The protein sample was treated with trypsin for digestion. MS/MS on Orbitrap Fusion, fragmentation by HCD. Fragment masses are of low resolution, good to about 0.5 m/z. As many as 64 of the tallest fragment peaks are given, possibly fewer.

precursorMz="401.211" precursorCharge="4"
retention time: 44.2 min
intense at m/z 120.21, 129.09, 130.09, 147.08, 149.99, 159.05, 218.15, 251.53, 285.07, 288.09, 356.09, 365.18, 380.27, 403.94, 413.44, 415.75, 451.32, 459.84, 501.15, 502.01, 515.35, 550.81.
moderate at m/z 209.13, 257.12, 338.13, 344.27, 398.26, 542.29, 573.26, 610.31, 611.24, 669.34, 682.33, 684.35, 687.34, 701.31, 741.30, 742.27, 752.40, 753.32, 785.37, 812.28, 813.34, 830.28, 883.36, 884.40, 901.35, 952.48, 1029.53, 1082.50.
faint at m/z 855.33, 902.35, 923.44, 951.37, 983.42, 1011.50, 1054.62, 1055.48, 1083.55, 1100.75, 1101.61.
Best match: (+43.01)-MIRISDAAQAHFAK
Reliability: 0.85
Other candidates: anything else 0.15
Chemical formula: C69H112N22O20S
Calculated monoisotopic mass: 1600.8144 Da
Share of listed intensity explained: 56%
Backbone bonds with an ion: 9 of 13
Residues whose order the peaks leave open: M1-I2, R3-D6
Annotation:
129.09: y1-H2O
147.08: y1
218.15: y2
251.53: y4++
288.09: b2
365.18: y3
380.27: b6++
415.75: b7++
451.32: b8++
515.35: b9++
550.81: b10++
573.26: y5
610.31: b11-H2O++
701.31: y6
741.30: b6-H2O
742.27: b6-NH3
812.28: b7-H2O
813.34: b7-NH3
830.28: b7
883.36: b8-H2O
884.40: b8-H2O isotope
901.35: b8
902.35: b8 isotope
1011.50: b9-H2O
1029.53: b9
1082.50: b10-H2O
1083.55: b10-H2O isotope